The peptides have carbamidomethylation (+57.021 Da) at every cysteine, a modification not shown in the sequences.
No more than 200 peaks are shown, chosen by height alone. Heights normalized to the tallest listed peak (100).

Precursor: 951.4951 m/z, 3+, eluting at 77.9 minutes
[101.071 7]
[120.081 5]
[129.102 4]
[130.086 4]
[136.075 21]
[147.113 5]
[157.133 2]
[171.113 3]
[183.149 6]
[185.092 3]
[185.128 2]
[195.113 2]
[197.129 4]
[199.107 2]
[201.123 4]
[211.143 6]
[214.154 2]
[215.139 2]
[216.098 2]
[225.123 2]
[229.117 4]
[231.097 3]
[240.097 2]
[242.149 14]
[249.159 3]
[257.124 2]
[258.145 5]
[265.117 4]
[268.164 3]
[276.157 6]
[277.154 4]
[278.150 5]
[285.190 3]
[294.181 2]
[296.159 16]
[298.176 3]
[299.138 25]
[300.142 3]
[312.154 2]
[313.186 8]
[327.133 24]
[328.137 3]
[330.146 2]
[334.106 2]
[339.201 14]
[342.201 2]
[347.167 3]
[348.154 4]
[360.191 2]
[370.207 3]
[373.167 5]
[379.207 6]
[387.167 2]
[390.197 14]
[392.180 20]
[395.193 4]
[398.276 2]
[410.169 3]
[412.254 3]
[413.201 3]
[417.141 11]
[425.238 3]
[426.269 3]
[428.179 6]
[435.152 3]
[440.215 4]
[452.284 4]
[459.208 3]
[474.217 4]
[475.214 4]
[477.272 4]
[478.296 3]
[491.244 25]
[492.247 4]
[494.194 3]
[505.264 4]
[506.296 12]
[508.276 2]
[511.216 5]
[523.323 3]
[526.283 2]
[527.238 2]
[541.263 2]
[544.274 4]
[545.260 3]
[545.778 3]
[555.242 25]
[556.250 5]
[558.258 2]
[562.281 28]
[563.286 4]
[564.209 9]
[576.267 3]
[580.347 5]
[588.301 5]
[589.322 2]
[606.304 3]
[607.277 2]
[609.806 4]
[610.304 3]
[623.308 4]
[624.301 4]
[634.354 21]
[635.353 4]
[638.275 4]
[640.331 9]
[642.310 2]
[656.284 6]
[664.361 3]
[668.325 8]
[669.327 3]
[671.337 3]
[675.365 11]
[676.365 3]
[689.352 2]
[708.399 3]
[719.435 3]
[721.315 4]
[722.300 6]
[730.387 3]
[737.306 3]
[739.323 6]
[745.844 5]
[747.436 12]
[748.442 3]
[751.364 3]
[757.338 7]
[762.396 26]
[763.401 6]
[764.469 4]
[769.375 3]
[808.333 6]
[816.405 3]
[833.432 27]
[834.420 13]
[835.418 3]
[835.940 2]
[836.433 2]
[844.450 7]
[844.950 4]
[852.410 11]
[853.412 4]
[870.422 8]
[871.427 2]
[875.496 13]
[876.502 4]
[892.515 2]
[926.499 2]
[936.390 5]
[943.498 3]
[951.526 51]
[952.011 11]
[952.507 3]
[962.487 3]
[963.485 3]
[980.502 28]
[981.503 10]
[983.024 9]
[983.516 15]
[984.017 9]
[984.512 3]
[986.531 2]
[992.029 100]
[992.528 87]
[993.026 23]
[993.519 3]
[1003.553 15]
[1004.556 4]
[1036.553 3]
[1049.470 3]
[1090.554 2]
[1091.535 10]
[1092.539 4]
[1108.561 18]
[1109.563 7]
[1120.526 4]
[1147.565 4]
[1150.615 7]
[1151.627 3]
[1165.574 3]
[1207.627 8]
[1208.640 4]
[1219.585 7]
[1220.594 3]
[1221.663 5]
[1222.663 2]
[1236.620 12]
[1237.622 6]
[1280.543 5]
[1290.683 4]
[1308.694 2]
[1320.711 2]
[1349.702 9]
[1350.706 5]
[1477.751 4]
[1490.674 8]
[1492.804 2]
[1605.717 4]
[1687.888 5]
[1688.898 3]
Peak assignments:
m/z 101.071: imm(Q)
m/z 120.081: imm(F)
m/z 129.102: y1-H2O+
m/z 130.086: y1-NH3+
m/z 136.075: imm(Y)
m/z 147.113: y1+
m/z 157.133: internal-LA-CO
m/z 171.113: internal-TP-CO
m/z 183.149: internal-PL-CO
m/z 185.128: internal-LA
m/z 195.113: internal-PP
m/z 197.129: internal-IT-H2O
m/z 199.107: internal-TP
m/z 201.123: internal-SL
m/z 211.143: internal-PL
m/z 214.154: internal-LQ-CO
m/z 215.139: internal-IT
m/z 216.098: internal-TN
m/z 229.117: internal-LD
m/z 242.149: internal-LQ
m/z 249.159: internal-YL-CO
m/z 257.124: internal-QQ
m/z 258.145: y2-H2O+
m/z 276.157: y2+
m/z 277.154: internal-YL
m/z 278.150: internal-TPP-H2O
m/z 296.159: internal-TPP
m/z 299.138: a2+
m/z 300.142: a2+ iso1
m/z 327.133: b2+
m/z 328.137: b2+ iso1
m/z 339.201: internal-PLQ
m/z 342.201: internal-LDI
m/z 347.167: internal-QFA
m/z 370.207: internal-QLQ
m/z 373.167: y3-NH3+
m/z 390.197: y3+
m/z 392.180: internal-YLD
m/z 440.215: b3+
m/z 452.284: internal-PLQL
m/z 474.217: y4-NH3+
m/z 491.244: y4+
m/z 492.247: y4+ iso1
m/z 505.264: internal-YLDI
m/z 506.296: internal-PPTPL
m/z 544.274: y5-H2O+
m/z 545.260: y5-NH3+
m/z 545.778: y10-H2O++
m/z 555.242: b4+
m/z 556.250: b4+ iso1
m/z 562.281: y5+
m/z 563.286: y5+ iso1
m/z 580.347: internal-PLQLQ
m/z 609.806: y11-H2O++
m/z 610.304: y11-H2O++ iso1
m/z 634.354: internal-PPTPLQ
m/z 635.353: internal-PPTPLQ iso1
m/z 640.331: a5+
m/z 668.325: b5+
m/z 669.327: b5+ iso1
m/z 675.365: y6+
m/z 676.365: y6+ iso1
m/z 708.399: internal-PLQLQQ
m/z 751.364: b6-H2O+
m/z 762.396: y7+
m/z 763.401: y7+ iso1
m/z 769.375: b6+
m/z 816.405: y8-NH3+
m/z 833.432: y8+
m/z 835.940: y15-NH3++
m/z 836.433: y15-NH3++ iso1
m/z 844.450: y15++
m/z 844.950: y15++ iso1
m/z 852.410: b7-H2O+
m/z 853.412: b7-H2O+ iso1
m/z 870.422: b7+
m/z 871.427: b7+ iso1
m/z 943.498: y17++
m/z 962.487: y9-H2O+
m/z 963.485: y9-H2O+ iso1
m/z 980.502: y9+
m/z 981.503: y9+ iso1
m/z 983.024: y18-H2O++
m/z 983.516: y18-NH3++
m/z 984.017: y18-NH3++ iso1
m/z 984.512: y18-NH3++ iso2
m/z 992.029: y18++
m/z 992.528: y18++ iso1
m/z 993.026: y18++ iso2
m/z 993.519: y18++ iso3
m/z 1090.554: y10-H2O+
m/z 1091.535: y10-NH3+
m/z 1092.539: y10-NH3+ iso1
m/z 1108.561: y10+
m/z 1109.563: y10+ iso1
m/z 1147.565: b10-H2O+
m/z 1165.574: b10+
m/z 1219.585: y11-NH3+
m/z 1220.594: y11-NH3+ iso1
m/z 1236.620: y11+
m/z 1237.622: y11+ iso1
m/z 1349.702: y12+
m/z 1350.706: y12+ iso1
m/z 1477.751: y13+
m/z 1687.888: y15+
m/z 1688.898: y15+ iso1
Possible sequences:
1. YYLDITTPPTPLQLQQFASLATNEK (confidence 99%)
Mods: none | Chemical formula: C131H202N30O41 | Theoretical neutral mass: 2851.4644 Da | Precursor mass error: -0.3 ppm | Bond coverage: 21 of 24 | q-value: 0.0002 | Observed mass: 2851.463 Da

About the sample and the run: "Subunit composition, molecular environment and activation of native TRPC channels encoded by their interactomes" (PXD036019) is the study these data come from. The study's record names Mus musculus and Rattus norvegicus. Recorded for this sample: material: brain plasma membrane-enriched fraction; genotype: TRPC1 knockout; treatment: affinity purification with anti-TRPC1 antibodies (1A+1B); extract: solubilised in ComplexioLyte CL-91. Enzyme: trypsin.